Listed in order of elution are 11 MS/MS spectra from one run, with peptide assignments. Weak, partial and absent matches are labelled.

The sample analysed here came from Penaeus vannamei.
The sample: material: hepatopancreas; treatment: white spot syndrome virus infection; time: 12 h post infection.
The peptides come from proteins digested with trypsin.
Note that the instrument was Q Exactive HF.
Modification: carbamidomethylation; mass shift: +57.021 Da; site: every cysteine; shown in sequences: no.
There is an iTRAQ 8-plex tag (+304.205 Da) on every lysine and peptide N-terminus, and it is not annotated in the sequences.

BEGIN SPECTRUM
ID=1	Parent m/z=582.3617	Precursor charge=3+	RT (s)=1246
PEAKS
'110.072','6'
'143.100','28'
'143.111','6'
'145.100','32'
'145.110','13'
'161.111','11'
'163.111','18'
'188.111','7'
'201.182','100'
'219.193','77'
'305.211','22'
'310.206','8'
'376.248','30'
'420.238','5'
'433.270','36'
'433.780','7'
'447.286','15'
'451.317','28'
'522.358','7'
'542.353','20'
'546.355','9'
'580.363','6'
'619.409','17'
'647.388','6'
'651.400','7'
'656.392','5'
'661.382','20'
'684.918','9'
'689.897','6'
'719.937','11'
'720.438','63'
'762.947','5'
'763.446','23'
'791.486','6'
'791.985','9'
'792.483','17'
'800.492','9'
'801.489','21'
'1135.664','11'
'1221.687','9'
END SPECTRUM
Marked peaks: 451.32 [y1 +K] | 580.36 [y2 +E] | 651.40 [y3 +A] | 542.35 [y4(2+) +K] | 433.27 [y6(3+) +VD] | 684.92 [y7(2+) +A] | 376.25 [b1 +A] | 447.29 [b2 +A] | 546.36 [b3 +V] | 661.38 [b4 +D] | 647.39 [b7(2+) +KAE] | 305.21 [tag ion]
ID: AAVDKAEK as its M+1 isotope (very strong, 99%)
Monoisotopic mass: 1743.0659 Da | Order taken from the database: none

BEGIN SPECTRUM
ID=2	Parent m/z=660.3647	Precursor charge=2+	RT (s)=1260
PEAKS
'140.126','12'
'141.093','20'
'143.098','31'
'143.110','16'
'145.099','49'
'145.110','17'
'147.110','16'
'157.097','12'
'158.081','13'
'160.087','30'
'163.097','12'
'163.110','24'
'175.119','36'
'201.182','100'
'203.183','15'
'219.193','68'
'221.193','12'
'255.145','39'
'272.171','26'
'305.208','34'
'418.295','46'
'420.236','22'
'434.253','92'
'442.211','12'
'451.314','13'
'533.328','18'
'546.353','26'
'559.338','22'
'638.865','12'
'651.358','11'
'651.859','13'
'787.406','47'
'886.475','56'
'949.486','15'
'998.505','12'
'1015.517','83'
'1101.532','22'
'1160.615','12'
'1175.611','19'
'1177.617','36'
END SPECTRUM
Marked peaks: 175.12 [y1 +R] | 272.17 [y2 +P] | 787.41 [y9] | 886.48 [y10 +V] | 434.25 [b1 +E] | 533.33 [b2 +V] | 949.49 [b8] | 255.15 [y2-17] | 651.36 [parent-18(2+)] | 651.86 [parent-18(2+) 13C]
ID: EVGGGSTGVPR (very strong, 99%)
Monoisotopic mass: 1318.7148 Da | Cleavage: one end was not made by the enzyme | Order taken from the database: G3-G8

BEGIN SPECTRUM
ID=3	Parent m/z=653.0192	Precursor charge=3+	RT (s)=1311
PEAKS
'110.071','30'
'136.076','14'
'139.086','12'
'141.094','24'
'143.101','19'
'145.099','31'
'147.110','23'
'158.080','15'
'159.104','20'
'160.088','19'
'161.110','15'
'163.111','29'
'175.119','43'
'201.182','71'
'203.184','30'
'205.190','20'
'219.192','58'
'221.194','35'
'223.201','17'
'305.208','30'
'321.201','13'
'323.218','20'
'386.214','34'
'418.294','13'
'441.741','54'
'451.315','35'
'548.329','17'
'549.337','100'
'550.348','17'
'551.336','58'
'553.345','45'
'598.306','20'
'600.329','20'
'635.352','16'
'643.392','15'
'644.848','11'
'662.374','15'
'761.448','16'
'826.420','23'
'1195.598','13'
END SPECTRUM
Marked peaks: 451.32 [y1 +K] | 441.74 [y4(2+) +CRD] | 1195.60 [y7 +PTD] | 598.31 [y7(2+)] | 662.37 [b4] | 761.45 [b5 +V] | 548.33 [y2-18] | 549.34 [y2-18 13C]
ID: SNVGVPTDCRDK as its M+1 isotope (weak, 60%)

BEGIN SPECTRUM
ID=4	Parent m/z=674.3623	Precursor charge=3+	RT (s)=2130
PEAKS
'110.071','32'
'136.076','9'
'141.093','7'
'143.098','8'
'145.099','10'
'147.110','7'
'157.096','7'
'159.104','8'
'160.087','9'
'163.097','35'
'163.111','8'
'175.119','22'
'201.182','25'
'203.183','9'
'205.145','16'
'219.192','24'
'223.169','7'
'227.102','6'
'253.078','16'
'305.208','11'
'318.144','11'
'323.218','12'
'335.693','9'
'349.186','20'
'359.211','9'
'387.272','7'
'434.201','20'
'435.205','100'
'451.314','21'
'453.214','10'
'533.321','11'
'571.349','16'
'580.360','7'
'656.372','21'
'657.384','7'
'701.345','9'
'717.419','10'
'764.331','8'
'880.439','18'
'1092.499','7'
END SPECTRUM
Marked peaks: 451.31 [y1 +K] | 580.36 [y2 +E] | 717.42 [y3 +H] | 359.21 [y3(2+)] | 764.33 [b5] | 1092.50 [b8 +LTN] | 110.07 [Imm-H] | 305.21 [tag ion]
ID: DDGGDLTNLVHEK (moderate, 80%)

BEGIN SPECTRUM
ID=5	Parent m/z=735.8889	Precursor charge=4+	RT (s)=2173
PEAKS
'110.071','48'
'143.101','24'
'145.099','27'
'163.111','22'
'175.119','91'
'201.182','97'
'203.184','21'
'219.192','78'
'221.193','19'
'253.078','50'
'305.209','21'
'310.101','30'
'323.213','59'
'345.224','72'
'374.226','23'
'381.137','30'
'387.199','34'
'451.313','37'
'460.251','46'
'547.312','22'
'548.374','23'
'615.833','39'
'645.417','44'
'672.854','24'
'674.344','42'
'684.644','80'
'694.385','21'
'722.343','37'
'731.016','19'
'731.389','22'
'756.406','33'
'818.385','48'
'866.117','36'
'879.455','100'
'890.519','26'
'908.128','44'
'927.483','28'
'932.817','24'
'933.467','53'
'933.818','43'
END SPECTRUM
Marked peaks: 175.12 [y1 +R] | 345.22 [y3 +VA] | 460.25 [y4 +D] | 674.34 [y6 +VD] | 547.31 [b3 +GGQ] | 694.39 [b4 +F] | 615.83 [b9(2+)] | 672.85 [b10(2+) +N] | 756.41 [b15(3+)] | 866.12 [b18(3+) +VDD] | 731.39 [parent-18(4+)]
ID: GGQFPARPDNVKFEDVDDVAR (strong, 90%)
Monoisotopic mass: 2939.5351 Da | Cleavage: one end was not made by the enzyme | Order taken from the database: G1-Q3, P5-D9, V11-D15, V16-D17, V19-A20

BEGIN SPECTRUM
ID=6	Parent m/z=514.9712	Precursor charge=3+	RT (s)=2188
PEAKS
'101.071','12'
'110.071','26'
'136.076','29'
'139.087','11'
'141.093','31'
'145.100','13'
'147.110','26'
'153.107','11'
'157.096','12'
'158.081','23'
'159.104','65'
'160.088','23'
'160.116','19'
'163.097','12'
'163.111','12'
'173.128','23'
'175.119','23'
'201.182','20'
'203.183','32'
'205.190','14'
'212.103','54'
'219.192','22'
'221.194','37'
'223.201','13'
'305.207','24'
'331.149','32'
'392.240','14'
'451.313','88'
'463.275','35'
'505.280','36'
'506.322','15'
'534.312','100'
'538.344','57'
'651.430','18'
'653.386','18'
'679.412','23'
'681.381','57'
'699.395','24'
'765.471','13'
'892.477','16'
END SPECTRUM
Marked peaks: 451.31 [y1 +K] | 538.34 [y2 +S] | 651.43 [y3 +L] | 765.47 [y4 +N] | 392.24 [b1 +S] | 463.28 [b2 +A] | 534.31 [b3 +A] | 681.38 [b4 +F] | 892.48 [b6 +PN] | 506.32 [a3] | 653.39 [a4] | 305.21 [tag ion]
ID: SAAFPNLSK (very strong, 99%)
Monoisotopic mass: 1541.9027 Da | Cleavage: one end was not made by the enzyme | Order taken from the database: none

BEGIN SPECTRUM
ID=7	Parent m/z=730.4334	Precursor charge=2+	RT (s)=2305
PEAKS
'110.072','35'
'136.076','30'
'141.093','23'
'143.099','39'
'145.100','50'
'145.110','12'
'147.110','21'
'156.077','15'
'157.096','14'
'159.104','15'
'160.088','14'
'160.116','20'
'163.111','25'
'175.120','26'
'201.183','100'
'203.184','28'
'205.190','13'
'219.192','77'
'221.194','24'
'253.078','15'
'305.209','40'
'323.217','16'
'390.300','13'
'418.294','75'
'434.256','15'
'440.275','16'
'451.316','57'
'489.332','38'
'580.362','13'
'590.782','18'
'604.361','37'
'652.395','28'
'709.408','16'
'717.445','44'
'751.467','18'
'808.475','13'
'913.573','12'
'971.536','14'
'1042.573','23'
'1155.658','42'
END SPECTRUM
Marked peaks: 451.32 [y1 +K] | 580.36 [y2 +E] | 709.41 [y3 +E] | 808.48 [y4 +V] | 971.54 [y5 +Y] | 1042.57 [y6 +A] | 418.29 [b1 +L] | 489.33 [b2 +A] | 652.40 [b3 +Y] | 751.47 [b4 +V] | 390.30 [a1] | 136.08 [Imm-Y]
ID: LAYVEEK (very strong, 99%)
Monoisotopic mass: 1458.8544 Da | Cleavage: one end was not made by the enzyme | Order taken from the database: none

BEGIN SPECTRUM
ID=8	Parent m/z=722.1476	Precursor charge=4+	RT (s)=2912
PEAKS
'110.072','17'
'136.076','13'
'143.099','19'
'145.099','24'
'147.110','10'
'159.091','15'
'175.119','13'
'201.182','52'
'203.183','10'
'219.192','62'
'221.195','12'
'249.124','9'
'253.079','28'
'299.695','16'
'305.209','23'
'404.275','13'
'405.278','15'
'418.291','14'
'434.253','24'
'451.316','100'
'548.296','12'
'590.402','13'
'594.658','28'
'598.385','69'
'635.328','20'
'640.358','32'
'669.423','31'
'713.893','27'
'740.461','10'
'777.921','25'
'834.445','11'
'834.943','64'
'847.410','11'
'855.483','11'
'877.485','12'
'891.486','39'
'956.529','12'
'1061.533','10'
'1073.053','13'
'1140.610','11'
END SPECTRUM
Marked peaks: 451.32 [y1 +K] | 598.39 [y2 +F] | 299.70 [y2(2+)] | 669.42 [y3 +A] | 740.46 [y4 +A] | 855.48 [y5 +D] | 956.53 [y6 +T] | 434.25 [b1 +E] | 548.30 [b2 +N] | 635.33 [b3 +S] | 847.41 [b5 +PD] | 640.36 [b6(2+) +K] | 713.89 [b7(2+) +F] | 777.92 [b8(2+) +Q] | 834.94 [b9(2+) +N] | 891.49 [b10(2+) +I] | 1073.05 [b13(2+) +FTD] | 249.12 [internal-FT]
ID: ENSPDKFQNIFTDAAFK as its M+1 isotope (very strong, 99%)
Monoisotopic mass: 2883.5535 Da | Order taken from the database: P4-D5

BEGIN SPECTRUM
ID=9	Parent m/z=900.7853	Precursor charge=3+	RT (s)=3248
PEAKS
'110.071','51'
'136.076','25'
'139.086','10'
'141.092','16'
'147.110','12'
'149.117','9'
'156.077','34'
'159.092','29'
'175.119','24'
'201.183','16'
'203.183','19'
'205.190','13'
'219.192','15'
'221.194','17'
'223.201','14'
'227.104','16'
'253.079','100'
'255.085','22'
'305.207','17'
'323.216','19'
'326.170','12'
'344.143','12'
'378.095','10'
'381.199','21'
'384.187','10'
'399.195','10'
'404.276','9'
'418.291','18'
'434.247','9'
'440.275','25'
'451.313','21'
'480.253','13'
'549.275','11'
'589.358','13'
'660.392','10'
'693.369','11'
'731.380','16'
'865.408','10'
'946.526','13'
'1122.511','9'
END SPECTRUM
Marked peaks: 175.12 [y1 +R] | 480.25 [y4 +AFS] | 693.37 [y6 +NV] | 865.41 [y8 +GD] | 1122.51 [y10 +QE] | 589.36 [b3 +NAV] | 660.39 [b4 +A] | 946.53 [b7 +GTQ] | 159.09 [Imm-W]
ID: NAVAGTQIANWFQEGDNVAFSR as its M+1 isotope (moderate, 75%) or NAVAGTQIAN[+0.9840]WFQEGDNVAFSR (very weak, 15%)
A deamidated peptide is hard to tell from a heavier isotope of the unmodified one.

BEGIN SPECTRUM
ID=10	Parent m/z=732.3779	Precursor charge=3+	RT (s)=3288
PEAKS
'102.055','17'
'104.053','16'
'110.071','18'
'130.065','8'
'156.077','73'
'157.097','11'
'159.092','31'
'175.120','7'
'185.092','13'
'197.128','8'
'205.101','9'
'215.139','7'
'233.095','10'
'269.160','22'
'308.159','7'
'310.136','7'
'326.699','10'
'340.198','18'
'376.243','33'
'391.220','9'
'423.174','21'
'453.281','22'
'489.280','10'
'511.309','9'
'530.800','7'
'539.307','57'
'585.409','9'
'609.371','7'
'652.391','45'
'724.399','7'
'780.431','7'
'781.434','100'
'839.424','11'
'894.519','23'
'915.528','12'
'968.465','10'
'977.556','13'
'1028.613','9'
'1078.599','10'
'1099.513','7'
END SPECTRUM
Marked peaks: 156.08 [y1 +H] | 269.16 [y2 +I] | 340.20 [y3 +A] | 453.28 [y4 +L] | 609.37 [y6 +GV] | 724.40 [y7 +D] | 839.42 [y8 +D] | 968.47 [y9 +E] | 1099.51 [y10 +M] | 376.24 [b1 +A] | 539.31 [b2 +Y] | 652.39 [b3 +I] | 781.43 [b4 +E] | 894.52 [b5 +I] | 977.56 [b6-18] | 1078.60 [b7-18] | 511.31 [a2] | 157.10 [internal-GV] | 197.13 [internal-IT-18] | 205.10 [internal-TM-28] | 215.14 [internal-IT] | 233.10 [internal-TM] | 102.06 [Imm-E] | 104.05 [Imm-M] | 110.07 [Imm-H]
ID: AYIEITTMEDDGVLAIH (very strong, 99%)
Monoisotopic mass: 2194.1134 Da | Cleavage: one end was not made by the enzyme | Order taken from the database: G12-V13

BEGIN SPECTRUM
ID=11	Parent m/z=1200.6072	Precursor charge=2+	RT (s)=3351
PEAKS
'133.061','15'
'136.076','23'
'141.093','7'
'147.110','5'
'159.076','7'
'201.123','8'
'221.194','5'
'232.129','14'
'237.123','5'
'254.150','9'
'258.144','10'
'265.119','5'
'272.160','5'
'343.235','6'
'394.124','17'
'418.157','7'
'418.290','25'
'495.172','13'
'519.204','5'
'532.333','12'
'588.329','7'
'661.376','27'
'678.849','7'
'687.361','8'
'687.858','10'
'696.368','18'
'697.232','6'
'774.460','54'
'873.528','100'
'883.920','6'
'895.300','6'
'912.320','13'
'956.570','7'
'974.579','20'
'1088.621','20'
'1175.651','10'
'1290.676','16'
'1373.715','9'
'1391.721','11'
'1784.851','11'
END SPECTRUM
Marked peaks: 133.06 [y1 +N] | 232.13 [y2 +V] | 418.29 [b1 +L] | 532.33 [b2 +N] | 661.38 [b3 +E] | 774.46 [b4 +L] | 873.53 [b5 +V] | 974.58 [b6 +T] | 1088.62 [b7 +N] | 1175.65 [b8 +S] | 1290.68 [b9 +D] | 1391.72 [b10 +T] | 1784.85 [b13 +YDD] | 956.57 [b6-18] | 1373.72 [b10-18] | 159.08 [internal-SA] | 201.12 [internal-VT] | 237.12 [internal-TY-28] | 254.15 [internal-LSA-18] | 258.14 [internal-SAV] | 265.12 [internal-TY] | 272.16 [internal-LSA] | 394.12 [internal-YDD] | 418.16 [internal-TNSD] | 495.17 [internal-DTYD] | 136.08 [Imm-Y]
ID: LNELVTNSDTYDDILSAVN (very strong, 99%)
Monoisotopic mass: 2399.2011 Da | Cleavage: one end was not made by the enzyme | Order taken from the database: Y11-D13, I14-A17